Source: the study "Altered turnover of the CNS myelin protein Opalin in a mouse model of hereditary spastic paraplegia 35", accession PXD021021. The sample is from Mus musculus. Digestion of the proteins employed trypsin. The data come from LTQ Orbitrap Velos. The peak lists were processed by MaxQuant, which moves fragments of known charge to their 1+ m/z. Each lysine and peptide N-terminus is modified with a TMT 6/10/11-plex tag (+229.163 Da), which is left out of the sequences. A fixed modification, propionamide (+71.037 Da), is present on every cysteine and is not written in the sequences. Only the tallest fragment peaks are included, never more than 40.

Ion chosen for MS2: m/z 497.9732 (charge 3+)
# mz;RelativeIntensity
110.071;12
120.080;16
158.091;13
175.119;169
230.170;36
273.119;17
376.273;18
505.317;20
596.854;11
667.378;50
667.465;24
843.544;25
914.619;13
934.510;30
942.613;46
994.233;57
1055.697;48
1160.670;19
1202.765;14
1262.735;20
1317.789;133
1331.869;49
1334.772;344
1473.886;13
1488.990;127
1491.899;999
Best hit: AKGQVLFDR (firm)
PTMs: only the fixed ones
Elemental formula: C62[13C]8H116N16[15N]2O17
Monoisotopic mass: 1490.8975 Da
Intensity explained: 66%
Backbone bonds with an ion: 5 of 8
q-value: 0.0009
Protein match: Band 4.1-like protein 2 (Epb41l2, O70318)
Residues: 231-239
Protein's organism: Mus musculus
Precursor neutral mass: 1490.898 Da
Stretches of unproven order: A1-Q4
Fragment annotation:
m/z 120.08: F immonium
m/z 158.09: y1-NH3
m/z 175.12: y1
m/z 230.17: tag ion
m/z 273.12: y2-NH3
m/z 843.54: b4
m/z 914.62: a5
m/z 942.61: b5
m/z 1055.70: b6
m/z 1202.77: b7
m/z 1317.79: b8
m/z 1491.90: precursor